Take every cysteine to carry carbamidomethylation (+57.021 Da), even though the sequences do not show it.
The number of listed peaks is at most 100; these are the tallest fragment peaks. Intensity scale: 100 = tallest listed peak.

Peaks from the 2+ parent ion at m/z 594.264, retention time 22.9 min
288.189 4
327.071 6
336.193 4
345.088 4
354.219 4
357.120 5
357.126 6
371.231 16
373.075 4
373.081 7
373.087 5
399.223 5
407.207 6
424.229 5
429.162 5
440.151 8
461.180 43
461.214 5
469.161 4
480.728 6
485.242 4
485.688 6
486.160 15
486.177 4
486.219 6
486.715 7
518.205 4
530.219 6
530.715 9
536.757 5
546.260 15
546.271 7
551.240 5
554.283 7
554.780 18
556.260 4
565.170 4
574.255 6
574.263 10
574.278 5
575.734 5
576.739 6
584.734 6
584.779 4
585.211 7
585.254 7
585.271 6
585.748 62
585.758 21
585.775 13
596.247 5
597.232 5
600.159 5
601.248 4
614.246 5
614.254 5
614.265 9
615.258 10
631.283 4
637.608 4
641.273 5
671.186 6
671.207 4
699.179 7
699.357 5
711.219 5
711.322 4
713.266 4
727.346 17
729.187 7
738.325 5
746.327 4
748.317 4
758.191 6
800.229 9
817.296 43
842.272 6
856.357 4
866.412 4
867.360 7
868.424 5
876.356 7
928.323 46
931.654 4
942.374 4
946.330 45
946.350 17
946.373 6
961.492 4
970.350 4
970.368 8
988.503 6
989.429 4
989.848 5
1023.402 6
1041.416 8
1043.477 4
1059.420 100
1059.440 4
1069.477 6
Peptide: KLEY[Phospho]IY[Phospho]AK
Confidence: firm, 99%
Close rivals: nothing close
Calculated monoisotopic mass: 1186.5076 Da | Intensity explained: 51% | Bond coverage: 7 of 7 | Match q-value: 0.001 | From protein: MAX gene-associated protein (MGA, Q8IWI9) | Location: 2513-2520 | Observed mass: 1186.513 Da | Residues whose order the peaks leave open: none
Ions assigned: 345.088 -> internal-EY[Phospho]-CO; 357.120 -> internal-Y[Phospho]I; 371.231 -> b(3); 373.081 -> internal-EY[Phospho]; 461.180 -> y(3); 485.688 -> b(6)^2; 486.160 -> internal-LEY[Phospho]; 530.219 -> y(7)^2; 574.263 -> y(4); 585.254 -> p-H2O^2; 585.748 -> p-NH3^2; 596.247 -> b(4)-H2O; 597.232 -> b(4)-NH3; 614.254 -> b(4); 671.186 -> internal-Y[Phospho]IY[Phospho]A; 727.346 -> b(5); 817.296 -> y(5); 928.323 -> y(6)-H2O; 942.374 -> a(6); 946.330 -> y(6); 970.368 -> b(6); 1023.402 -> b(7)-H2O; 1041.416 -> b(7); 1059.420 -> y(7)

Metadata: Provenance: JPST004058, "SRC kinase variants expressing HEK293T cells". The sample comes from Homo sapiens. Proteins were subjected to digestion with trypsin.